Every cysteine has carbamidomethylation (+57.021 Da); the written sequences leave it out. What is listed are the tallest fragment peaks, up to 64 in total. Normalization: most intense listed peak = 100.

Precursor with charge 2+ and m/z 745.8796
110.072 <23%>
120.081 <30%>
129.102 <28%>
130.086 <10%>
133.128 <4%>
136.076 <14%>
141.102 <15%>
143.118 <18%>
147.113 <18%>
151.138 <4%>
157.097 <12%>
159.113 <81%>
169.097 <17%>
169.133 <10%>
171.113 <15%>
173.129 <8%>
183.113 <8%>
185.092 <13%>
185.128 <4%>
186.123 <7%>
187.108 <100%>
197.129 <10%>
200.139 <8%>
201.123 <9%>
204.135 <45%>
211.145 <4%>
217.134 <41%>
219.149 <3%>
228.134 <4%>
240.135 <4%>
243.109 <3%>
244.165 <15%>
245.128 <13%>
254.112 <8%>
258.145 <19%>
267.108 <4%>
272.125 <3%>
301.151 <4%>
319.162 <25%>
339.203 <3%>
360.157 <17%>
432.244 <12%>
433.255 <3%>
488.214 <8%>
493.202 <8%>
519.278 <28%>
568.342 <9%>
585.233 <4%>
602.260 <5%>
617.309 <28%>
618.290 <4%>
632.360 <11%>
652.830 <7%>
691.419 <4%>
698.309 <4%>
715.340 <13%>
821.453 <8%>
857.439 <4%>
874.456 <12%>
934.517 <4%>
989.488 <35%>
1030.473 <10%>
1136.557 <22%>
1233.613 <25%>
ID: SVAPFDQNLSIDGK
Est. probability: 99%
Formula: C65H103N17O23
Calculated mass: 1489.7413 Da
Share of listed intensity explained: 78%
Bonds covered: 11 of 13
Protein match: Ubiquitin carboxyl-terminal hydrolase 48 (USP48, Q86UV5)
Position in protein: 967-980
Neutral mass: 1489.745 Da
Residues whose order the peaks leave open: S1-V2, Q7-N8
Fragment assignments:
110.072 <23%> (n/a)
120.081 <30%> (Imm-F)
129.102 <28%> (y1-H2O)
130.086 <10%> (y1-NH3)
133.128 <4%> (n/a)
136.076 <14%> (n/a)
141.102 <15%> (n/a)
143.118 <18%> (internal VA-CO)
147.113 <18%> (y1)
151.138 <4%> (n/a)
157.097 <12%> (n/a)
159.113 <81%> (a2)
169.097 <17%> (b2-H2O)
169.133 <10%> (n/a)
171.113 <15%> (internal VA)
173.129 <8%> (internal LS-CO)
183.113 <8%> (internal LS-H2O)
185.092 <13%> (n/a)
185.128 <4%> (n/a)
186.123 <7%> (y2-H2O)
187.108 <100%> (b2)
197.129 <10%> (n/a)
200.139 <8%> (internal NL-CO)
201.123 <9%> (internal LS)
204.135 <45%> (y2)
211.145 <4%> (n/a)
217.134 <41%> (internal PF-CO)
219.149 <3%> (n/a)
228.134 <4%> (internal NL)
240.135 <4%> (b3-H2O)
243.109 <3%> (internal QN)
244.165 <15%> (n/a)
245.128 <13%> (internal PF)
254.112 <8%> (n/a)
258.145 <19%> (b3)
267.108 <4%> (n/a)
272.125 <3%> (n/a)
301.151 <4%> (y3-H2O)
319.162 <25%> (y3)
339.203 <3%> (n/a)
360.157 <17%> (internal PFD)
432.244 <12%> (y4)
433.255 <3%> (n/a)
488.214 <8%> (internal PFDQ)
493.202 <8%> (n/a)
519.278 <28%> (y5)
568.342 <9%> (n/a)
585.233 <4%> (n/a)
602.260 <5%> (internal PFDQN)
617.309 <28%> (y11(2+))
618.290 <4%> (n/a)
632.360 <11%> (y6)
652.830 <7%> (y12(2+))
691.419 <4%> (n/a)
698.309 <4%> (n/a)
715.340 <13%> (internal PFDQNL)
821.453 <8%> (n/a)
857.439 <4%> (y8-NH3)
874.456 <12%> (y8)
934.517 <4%> (n/a)
989.488 <35%> (y9)
1030.473 <10%> (n/a)
1136.557 <22%> (y10)
1233.613 <25%> (y11)

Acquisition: Organism: Homo sapiens. Experimental condition: material: cultured cells; fraction: HILIC fraction 10. The fragmentation method was HCD.